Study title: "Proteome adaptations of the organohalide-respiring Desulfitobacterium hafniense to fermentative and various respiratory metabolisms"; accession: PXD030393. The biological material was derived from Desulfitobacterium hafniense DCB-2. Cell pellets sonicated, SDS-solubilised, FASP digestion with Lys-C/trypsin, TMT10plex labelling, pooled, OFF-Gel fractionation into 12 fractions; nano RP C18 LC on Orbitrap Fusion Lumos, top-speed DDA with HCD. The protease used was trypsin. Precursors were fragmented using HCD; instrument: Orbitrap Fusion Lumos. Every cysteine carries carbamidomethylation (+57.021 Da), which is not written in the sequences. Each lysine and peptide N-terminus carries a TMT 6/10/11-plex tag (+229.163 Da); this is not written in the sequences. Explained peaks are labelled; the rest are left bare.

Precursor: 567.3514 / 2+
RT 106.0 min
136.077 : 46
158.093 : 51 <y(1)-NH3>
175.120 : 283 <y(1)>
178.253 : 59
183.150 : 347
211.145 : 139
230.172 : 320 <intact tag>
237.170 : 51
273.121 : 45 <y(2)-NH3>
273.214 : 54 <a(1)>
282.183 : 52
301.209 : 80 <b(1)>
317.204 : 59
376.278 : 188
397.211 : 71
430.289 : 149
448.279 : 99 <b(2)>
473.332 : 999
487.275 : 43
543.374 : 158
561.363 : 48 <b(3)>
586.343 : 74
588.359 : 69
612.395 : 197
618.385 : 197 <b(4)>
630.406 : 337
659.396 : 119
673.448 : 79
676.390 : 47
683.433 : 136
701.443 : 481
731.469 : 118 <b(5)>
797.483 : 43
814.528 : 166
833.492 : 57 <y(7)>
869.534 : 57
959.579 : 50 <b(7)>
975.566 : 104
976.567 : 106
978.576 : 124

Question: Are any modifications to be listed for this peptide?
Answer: Yes. Modification entry: deamidation on N7.

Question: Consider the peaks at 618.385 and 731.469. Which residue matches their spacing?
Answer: Between the peaks lies a gap of 113.084, matching leucine or isoleucine (L/I), for which the residue mass is 113.084.

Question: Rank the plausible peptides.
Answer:
  AFLGLLN[+0.9840]R	99%